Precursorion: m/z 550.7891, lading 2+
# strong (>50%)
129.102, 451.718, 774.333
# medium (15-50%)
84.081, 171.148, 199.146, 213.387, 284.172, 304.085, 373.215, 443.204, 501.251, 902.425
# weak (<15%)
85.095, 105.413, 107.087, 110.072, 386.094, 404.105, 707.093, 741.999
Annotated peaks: {"373.215": "y3+ +TPR", "774.333": "y7+", "902.425": "y8+ +K", "451.718": "y8++", "501.251": "y9++ +V", "199.146": "b2+ +VV", "443.204": "y8-NH3++", "171.148": "a2+", "84.081": "K-NH3 immonium"}
Ranked matches:
#1 VVKGDNDTPR: fairly confident
Modified residues: none
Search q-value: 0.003
Protein match: Chaperone protein DnaK (dnaK, A0A1H4QIP0)
Residues: 91-100
Residues the ladder does not order: G4-D7, T8-R10

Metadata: Sample species: Maribacter sp. MAR_2009_72. The sample: strain: MAR_2009_72 (DSM 29384); material: cells; medium: HaHa_100V with 0.3 g/L casamino acids; treatment: galactose; dose: 2 g/L; time: harvest at OD600 0.25. Digestion protease: trypsin. Recorded with HCD fragmentation (instrument: Q Exactive HF).